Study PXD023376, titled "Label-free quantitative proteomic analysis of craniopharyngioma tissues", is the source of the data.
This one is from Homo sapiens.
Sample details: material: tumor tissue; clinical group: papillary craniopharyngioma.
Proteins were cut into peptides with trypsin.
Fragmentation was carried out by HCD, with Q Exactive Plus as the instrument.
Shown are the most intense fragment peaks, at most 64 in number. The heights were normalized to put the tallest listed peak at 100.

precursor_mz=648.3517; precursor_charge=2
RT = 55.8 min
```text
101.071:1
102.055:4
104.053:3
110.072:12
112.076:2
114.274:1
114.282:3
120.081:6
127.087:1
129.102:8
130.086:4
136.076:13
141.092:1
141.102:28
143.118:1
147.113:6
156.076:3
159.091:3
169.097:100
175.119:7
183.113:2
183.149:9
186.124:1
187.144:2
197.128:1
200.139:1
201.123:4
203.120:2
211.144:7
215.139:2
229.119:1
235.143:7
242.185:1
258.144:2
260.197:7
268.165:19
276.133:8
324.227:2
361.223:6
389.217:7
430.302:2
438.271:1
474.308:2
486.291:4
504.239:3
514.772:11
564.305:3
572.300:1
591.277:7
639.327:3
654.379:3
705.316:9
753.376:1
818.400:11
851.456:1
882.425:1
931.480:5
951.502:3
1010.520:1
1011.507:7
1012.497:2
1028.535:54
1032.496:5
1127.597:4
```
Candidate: PAVPLLNSNNEK
How sure: 99%
Chemical formula: C56H94N16O19
Theoretical neutral mass: 1294.6881 Da
Share of listed intensity explained: 68%
Backbone bonds with an ion: 8 of 11
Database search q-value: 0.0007
From protein: Platelet endothelial cell adhesion molecule (PECAM1, P16284)
Residues: 640-651
Protein's organism: Homo sapiens
Observed mass: 1294.689 Da
Fragment matches: 102.06: imm(E), 129.10: y(1)-H2O, 130.09: y(1)-NH3, 141.10: a(2), 147.11: y(1), 169.10: b(2), 183.15: internal-PL-CO, 197.13: internal-VP, 211.14: internal-PL, 258.14: y(2)-H2O, 268.17: b(3), 324.23: internal-PLL, 438.27: internal-PLLN, 504.24: y(4), 514.77: y(9)++, 564.31: y(10)++, 591.28: y(5), 705.32: y(6), 818.40: y(7), 931.48: y(8), 1010.52: y(9)-H2O, 1011.51: y(9)-NH3, 1028.54: y(9), 1127.60: y(10)